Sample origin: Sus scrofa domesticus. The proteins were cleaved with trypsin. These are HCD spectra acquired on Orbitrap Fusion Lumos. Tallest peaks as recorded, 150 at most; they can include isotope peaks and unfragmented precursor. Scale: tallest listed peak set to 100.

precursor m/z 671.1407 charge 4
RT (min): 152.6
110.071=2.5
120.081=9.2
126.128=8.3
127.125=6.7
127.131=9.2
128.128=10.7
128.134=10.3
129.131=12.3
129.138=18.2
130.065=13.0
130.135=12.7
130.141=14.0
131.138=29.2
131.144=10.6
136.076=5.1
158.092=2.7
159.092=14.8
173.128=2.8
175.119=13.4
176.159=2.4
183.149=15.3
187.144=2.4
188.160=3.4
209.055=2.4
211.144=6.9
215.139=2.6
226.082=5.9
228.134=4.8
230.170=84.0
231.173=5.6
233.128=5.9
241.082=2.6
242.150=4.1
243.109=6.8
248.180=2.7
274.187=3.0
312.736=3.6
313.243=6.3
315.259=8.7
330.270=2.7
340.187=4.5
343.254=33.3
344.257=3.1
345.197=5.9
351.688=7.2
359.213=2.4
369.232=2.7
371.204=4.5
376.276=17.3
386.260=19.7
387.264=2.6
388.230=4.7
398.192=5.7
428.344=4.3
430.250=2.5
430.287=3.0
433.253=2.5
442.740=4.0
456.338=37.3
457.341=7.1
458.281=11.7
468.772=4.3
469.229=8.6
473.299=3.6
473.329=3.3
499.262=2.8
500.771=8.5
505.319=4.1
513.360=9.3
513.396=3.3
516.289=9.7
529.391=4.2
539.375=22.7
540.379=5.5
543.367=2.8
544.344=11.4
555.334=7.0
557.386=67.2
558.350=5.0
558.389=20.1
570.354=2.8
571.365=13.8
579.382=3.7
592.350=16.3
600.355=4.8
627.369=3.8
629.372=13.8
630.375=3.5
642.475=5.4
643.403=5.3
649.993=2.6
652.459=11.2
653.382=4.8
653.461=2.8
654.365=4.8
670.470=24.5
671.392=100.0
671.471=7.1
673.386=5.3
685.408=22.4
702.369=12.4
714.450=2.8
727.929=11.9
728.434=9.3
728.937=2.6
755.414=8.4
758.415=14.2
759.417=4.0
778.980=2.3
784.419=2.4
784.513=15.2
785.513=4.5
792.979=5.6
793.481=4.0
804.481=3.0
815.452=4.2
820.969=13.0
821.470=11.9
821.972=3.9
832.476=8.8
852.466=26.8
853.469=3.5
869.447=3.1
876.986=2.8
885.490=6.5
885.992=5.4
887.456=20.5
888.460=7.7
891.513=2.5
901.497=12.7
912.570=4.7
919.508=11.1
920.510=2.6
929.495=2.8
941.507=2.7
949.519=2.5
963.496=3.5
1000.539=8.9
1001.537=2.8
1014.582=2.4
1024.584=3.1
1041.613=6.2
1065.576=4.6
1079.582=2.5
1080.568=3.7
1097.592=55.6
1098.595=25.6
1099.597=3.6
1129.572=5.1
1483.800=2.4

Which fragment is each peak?
175.12 -> y1 | 274.19 -> y2 | 388.23 -> y3 | 516.29 -> y4 | 629.37 -> y5 | 758.42 -> y6 | 887.46 -> y7 | 1000.54 -> y8 | 500.77 -> y8++ | 1097.59 -> y9 | 727.93 -> y10++ | 820.97 -> y11++ | 885.49 -> y12++ | 949.52 -> y13++ | 343.25 -> b1 | 456.34 -> b2 | 557.39 -> b3 | 784.51 -> b5 | 912.57 -> b6 | 1041.61 -> b7 | 792.98 -> b9++ | 158.09 -> y1-NH3 | 371.20 -> y3-NH3 | 499.26 -> y4-NH3 | 869.45 -> y7-H2O | 1079.58 -> y9-H2O | 1080.57 -> y9-NH3 | 539.38 -> b3-H2O | 652.46 -> b4-H2O | 1024.58 -> b7-NH3 | 315.26 -> a1 | 428.34 -> a2 | 529.39 -> a3 | 183.15 -> internal PI-CO | 187.14 -> internal IT-CO | 211.14 -> internal PI | 215.14 -> internal IT | 228.13 -> internal IN | 242.15 -> internal LQ | 243.11 -> internal NQ | 340.19 -> internal PIE | 469.23 -> internal PIEE | 544.34 -> internal WK(tmt) | 673.39 -> internal EWK(tmt) | 159.09 -> immonium W | 230.17 -> cleaved tag | 126.13 -> reporter | 127.13 -> reporter | 127.13 -> reporter | 128.13 -> reporter | 128.13 -> reporter | 129.13 -> reporter | 129.14 -> reporter | 130.14 -> reporter | 130.14 -> reporter | 131.14 -> reporter | 131.14 -> reporter | 231.17 -> cleaved tag isotope | 344.26 -> b1 isotope | 457.34 -> b2 isotope | 540.38 -> b3-H2O isotope | 558.39 -> b3 isotope | 630.38 -> y5 isotope | 653.46 -> b4-H2O isotope | 728.43 -> y10++ isotope | 728.94 -> y10++ 2nd isotope | 759.42 -> y6 isotope | 785.51 -> b5 isotope | 793.48 -> b9++ isotope | 821.47 -> y11++ isotope | 821.97 -> y11++ 2nd isotope | 885.99 -> y12++ isotope | 888.46 -> y7 isotope | 1001.54 -> y8 isotope | 1098.60 -> y9 isotope | 1099.60 -> y9 2nd isotope

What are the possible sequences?
(tmt)-LITINQEWK(tmt)PIEELQNVR (prob. 0.99)

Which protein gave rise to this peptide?
Normal mucosa of esophagus-specific gene 1 protein (A0A8D1GCT8), residues 106 to 123 (other genes whose proteins hold it: 3).